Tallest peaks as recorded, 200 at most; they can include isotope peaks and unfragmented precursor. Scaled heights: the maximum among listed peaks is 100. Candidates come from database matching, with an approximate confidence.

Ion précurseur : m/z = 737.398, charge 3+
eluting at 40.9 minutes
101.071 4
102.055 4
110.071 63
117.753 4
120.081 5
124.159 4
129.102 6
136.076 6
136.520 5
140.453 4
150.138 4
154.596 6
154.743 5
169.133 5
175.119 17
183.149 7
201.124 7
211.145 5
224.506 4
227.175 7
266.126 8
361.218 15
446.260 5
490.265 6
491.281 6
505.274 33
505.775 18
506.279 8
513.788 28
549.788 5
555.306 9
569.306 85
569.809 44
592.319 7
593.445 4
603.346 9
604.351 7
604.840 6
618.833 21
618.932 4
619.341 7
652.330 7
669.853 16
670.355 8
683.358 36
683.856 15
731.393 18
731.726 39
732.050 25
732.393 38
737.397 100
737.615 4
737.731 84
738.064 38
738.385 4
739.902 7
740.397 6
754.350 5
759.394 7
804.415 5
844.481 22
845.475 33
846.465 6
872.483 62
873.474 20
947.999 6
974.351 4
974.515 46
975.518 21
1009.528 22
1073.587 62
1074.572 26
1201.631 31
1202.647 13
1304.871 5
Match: RTTLEASLHQVEIELESVR
Match confidence: 99%
Modified residues: none
Chemical formula: C94H160N28O33
Calculated monoisotopic mass: 2209.1703 Da
Bonds covered: 11 of 18
Source protein: Paramyosin (A0A2P0XJ16)
Species: Periplaneta americana
Measured neutral mass: 2209.172 Da
Order not fixed by the main ion series: R1-S7, S17-V18
Peak annotations:
101.071	immonium Q
102.055	immonium E
110.071	immonium H
175.119	y1
201.124	SL internal
266.126	HQ internal
361.218	y3
490.265	y4
505.274	b9^2+
505.775	b9^2+ M+1
506.279	b9^2+ M+2
569.306	b10^2+
569.809	b10^2+ M+1
592.319	y10-18^2+
603.346	y5
604.351	y5 M+1
618.833	b11^2+
669.853	y11^2+
670.355	y11^2+ M+1
683.358	b12^2+
683.856	b12^2+ M+1
731.393	prec-18^3+
731.726	prec-17^3+
732.393	y6
737.397	prec^3+
737.731	prec^3+ M+1
738.064	prec^3+ M+2
739.902	b13^2+
740.397	b13^2+ M+1
759.394	b7
804.415	b14^2+
845.475	y7
872.483	b8
974.515	y8
975.518	y8 M+1
1009.528	b9
1073.587	y9
1201.631	y10

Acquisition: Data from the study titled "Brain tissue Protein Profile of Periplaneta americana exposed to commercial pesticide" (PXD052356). Source species: Periplaneta americana. Proteins were subjected to digestion with trypsin. For these measurements the instrument was Q Exactive and fragmentation was done by HCD.